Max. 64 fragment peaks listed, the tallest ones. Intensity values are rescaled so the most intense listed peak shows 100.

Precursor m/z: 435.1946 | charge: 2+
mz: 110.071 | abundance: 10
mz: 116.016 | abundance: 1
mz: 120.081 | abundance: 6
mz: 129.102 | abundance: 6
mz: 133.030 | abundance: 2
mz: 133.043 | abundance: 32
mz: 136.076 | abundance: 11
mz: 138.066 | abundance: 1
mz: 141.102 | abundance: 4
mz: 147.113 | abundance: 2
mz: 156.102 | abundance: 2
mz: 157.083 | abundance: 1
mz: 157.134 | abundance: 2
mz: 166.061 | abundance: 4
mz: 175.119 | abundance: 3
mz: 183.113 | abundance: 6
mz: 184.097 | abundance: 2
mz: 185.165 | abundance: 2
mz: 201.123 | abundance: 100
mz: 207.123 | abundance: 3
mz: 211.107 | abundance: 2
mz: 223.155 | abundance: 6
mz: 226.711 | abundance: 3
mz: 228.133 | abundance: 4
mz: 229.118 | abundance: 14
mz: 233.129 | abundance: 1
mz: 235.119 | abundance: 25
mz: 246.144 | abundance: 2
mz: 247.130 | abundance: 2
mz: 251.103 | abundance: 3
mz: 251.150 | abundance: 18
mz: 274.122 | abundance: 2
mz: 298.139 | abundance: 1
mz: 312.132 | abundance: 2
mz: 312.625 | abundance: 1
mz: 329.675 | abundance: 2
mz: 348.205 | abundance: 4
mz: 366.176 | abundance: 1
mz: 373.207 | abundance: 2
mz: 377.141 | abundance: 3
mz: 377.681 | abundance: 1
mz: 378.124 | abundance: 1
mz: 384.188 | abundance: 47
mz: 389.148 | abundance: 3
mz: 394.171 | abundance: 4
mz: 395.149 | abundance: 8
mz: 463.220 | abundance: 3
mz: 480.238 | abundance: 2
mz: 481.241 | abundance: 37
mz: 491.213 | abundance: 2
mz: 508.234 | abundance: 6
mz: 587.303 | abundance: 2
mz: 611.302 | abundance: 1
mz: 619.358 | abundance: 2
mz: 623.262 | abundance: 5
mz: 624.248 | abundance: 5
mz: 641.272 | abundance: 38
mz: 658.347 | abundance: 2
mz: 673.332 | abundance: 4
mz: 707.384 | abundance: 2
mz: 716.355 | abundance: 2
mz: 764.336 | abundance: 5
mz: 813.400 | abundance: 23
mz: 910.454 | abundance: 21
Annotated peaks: 247.130: y2 +LD, 384.188: y3 +H, 481.241: y4 +P, 641.272: y5 +C[Carbamidomethyl], 377.681: y6 2+ +L, 229.118: b2 +DL, 389.148: b3 +C[Carbamidomethyl], 623.262: b5 +PH, 312.132: b5 2+, 366.176: y3-H2O, 211.107: b2-H2O, 201.123: a2, 207.123: internal-PH-CO, 223.155: internal-HL-CO, 235.119: internal-PH, 251.150: internal-HL, 274.122: internal-LC[Carbamidomethyl], 348.205: internal-PHL, 395.149: internal-C[Carbamidomethyl]PH, 508.234: internal-LC[Carbamidomethyl]PH, 110.071: immonium H, 133.043: immonium C(cam)
What it could be:
1. DLC[Carbamidomethyl]PHLD	good
Elemental formula: C36H56N10O13S; Precursor mass error: -0.3 ppm; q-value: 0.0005; Organism: Homo sapiens; Measured neutral mass: 868.375 Da; Cleavage: one end was not made by the enzyme; Order taken from the database: L6-D7

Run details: The sample was sourced from Homo sapiens. Sample conditions: material: cell lysate immunoprecipitate; genotype: USP20-Flag overexpression; treatment: anti-Flag (USP20-Flag) pull-down. Peptides were produced with trypsin as the protease. Instrument = Orbitrap Exploris 480. Peaks come from MaxQuant's processed lists, in which most multiply charged fragments are given as 1+.